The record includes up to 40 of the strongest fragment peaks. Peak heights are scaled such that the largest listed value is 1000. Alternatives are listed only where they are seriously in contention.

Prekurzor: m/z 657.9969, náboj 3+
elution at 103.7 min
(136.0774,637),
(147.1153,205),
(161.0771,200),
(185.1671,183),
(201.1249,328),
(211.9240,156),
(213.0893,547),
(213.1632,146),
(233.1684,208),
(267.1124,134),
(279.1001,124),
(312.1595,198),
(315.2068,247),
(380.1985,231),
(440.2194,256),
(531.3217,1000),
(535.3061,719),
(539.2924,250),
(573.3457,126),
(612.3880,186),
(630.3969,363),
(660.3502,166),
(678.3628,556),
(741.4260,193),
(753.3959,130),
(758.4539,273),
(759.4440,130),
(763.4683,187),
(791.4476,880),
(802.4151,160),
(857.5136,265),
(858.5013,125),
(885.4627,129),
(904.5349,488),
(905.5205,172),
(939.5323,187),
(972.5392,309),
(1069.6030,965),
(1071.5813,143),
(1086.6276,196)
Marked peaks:
147.1153 → y1 +K
315.2068 → y3 +PA
939.5323 → y9
1086.6276 → y10 +F
753.3959 → y14^2
201.1249 → y2-NH3
1069.6030 → y10-NH3
535.3061 → y10-NH3^2
802.4151 → y15-NH3^2
161.0771 → a2
136.0774 → imm(Y)
Shortlist:
1) GMYDFSGQFAFHVGLPAK (low)

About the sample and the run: Sample organism: Homo sapiens. Sample conditions: strain: HK-2; material: cells; treatment: sodium oxalate. Protein digestion was performed with trypsin. Acquired on Q Exactive with HCD.